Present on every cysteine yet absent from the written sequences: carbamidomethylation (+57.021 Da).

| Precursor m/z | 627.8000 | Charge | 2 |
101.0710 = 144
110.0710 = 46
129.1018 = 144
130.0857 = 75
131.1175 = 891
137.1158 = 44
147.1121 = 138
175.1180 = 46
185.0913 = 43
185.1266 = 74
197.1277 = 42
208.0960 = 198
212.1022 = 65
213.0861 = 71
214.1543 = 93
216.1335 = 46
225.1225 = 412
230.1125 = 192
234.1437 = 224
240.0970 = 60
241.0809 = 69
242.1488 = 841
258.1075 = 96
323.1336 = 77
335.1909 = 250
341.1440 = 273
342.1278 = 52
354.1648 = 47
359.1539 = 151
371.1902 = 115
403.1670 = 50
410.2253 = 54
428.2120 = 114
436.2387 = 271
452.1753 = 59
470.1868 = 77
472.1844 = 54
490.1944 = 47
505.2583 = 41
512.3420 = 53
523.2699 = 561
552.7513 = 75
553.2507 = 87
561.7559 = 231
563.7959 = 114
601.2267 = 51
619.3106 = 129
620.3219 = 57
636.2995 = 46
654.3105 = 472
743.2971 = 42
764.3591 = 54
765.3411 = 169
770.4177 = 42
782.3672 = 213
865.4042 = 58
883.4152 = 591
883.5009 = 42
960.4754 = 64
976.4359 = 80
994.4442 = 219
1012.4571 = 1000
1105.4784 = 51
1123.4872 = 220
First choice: LQETQMSTTSK picked at isotope +1
Match confidence: fairly high
Chemical formula: C50H88N14O21S
Calculated mass: 1252.5969 Da
Backbone bonds with an ion: 9 of 10
Observed mass: 1253.585 Da (M+1 peak)
Peak assignments:
  101.0710 imm. Q
  129.1018 y1-H2O
  130.0857 y1-NH3
  147.1121 y1
  212.1022 internal TQ-H2O
  214.1543 a2
  216.1335 y2-H2O
  225.1225 b2-NH3
  230.1125 internal TQ
  234.1437 y2
  240.0970 internal QE-H2O
  242.1488 b2
  258.1075 internal QE
  335.1909 y3
  341.1440 internal QET-H2O
  354.1648 b3-NH3
  359.1539 internal QET
  371.1902 b3
  436.2387 y4
  490.1944 internal ETQM
  505.2583 y5-H2O
  523.2699 y5
  561.7559 y10-H2O++
  636.2995 y6-H2O
  654.3105 y6
  764.3591 y7-H2O
  765.3411 y7-NH3
  782.3672 y7
  865.4042 y8-H2O
  883.4152 y8
  994.4442 y9-H2O
  1012.4571 y9
  1123.4872 y10-NH3

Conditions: The sample is from Homo sapiens. Experimental condition: strain: HEK293; material: cells; extract: total proteome; method: SILAC labelling; fraction: 11. Digested with trypsin. Note that fragmentation was by HCD.